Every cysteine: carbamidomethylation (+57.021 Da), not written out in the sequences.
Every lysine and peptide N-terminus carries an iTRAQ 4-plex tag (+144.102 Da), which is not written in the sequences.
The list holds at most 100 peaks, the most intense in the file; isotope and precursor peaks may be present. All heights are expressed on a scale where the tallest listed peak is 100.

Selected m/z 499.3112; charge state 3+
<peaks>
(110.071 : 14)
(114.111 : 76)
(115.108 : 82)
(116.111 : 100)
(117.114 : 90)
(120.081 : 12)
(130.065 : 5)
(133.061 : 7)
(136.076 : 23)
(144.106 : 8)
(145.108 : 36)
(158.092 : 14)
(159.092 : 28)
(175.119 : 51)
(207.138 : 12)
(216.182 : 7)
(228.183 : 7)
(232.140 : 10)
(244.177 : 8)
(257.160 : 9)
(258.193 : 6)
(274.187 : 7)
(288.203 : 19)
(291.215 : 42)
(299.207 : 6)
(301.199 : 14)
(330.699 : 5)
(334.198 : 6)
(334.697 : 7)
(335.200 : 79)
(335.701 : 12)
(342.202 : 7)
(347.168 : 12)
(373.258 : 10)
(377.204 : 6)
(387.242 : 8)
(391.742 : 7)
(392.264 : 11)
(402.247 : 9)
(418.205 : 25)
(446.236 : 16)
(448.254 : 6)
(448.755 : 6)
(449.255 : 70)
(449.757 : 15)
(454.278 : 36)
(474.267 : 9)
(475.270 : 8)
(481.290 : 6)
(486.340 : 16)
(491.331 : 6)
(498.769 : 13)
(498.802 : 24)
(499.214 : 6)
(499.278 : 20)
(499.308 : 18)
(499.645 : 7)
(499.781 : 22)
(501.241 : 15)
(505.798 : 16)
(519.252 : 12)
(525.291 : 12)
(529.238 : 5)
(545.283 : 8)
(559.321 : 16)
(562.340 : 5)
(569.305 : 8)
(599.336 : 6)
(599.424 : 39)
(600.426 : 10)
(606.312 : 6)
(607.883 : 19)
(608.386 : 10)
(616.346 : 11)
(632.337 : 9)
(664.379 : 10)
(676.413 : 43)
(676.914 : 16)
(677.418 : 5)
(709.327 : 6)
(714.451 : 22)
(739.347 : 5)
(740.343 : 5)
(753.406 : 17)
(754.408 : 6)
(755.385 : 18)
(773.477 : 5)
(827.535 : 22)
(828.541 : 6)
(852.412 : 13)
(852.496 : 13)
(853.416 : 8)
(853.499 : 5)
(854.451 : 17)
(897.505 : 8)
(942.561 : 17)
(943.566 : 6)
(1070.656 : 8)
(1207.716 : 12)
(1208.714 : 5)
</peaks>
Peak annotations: 110.07 is imm. H | 114.11 is reporter | 115.11 is reporter | 116.11 is reporter | 117.11 is reporter | 145.11 is whole tag | 158.09 is y1-NH3 | 175.12 is y1 | 257.16 is y2-NH3 | 274.19 is y2 | 335.20 is b3++ | 335.70 is b3++ M+1 | 342.20 is internal IDI | 373.26 is y3 | 391.74 is b4++ | 449.26 is b5++ | 449.76 is b5++ M+1 | 486.34 is y4 | 499.31 is prec+++ | 499.65 is prec+++ M+1 | 505.80 is b6++ | 562.34 is b7++ | 599.42 is y5 | 600.43 is y5 M+1 | 607.88 is y9++ | 608.39 is y9++ M+1 | 616.35 is internal KDID | 714.45 is y6 | 827.54 is y7 | 828.54 is y7 M+1 | 897.51 is b5 | 942.56 is y8 | 943.57 is y8 M+1
Interpretation: HKDIDILVVR, secure
Matched intensity: 53%
Bond coverage: 9 of 9
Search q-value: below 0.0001
Precursor neutral mass: 1494.912 Da
Order not shown by the fragments: none

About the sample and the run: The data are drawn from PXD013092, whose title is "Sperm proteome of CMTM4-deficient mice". In terms of species, the sample is from Mus musculus. Experimental condition: material: sperm; itraq mix: Cmtm4 knockout and wild type. The proteins were cleaved with trypsin. Analysis was carried out on Q Exactive.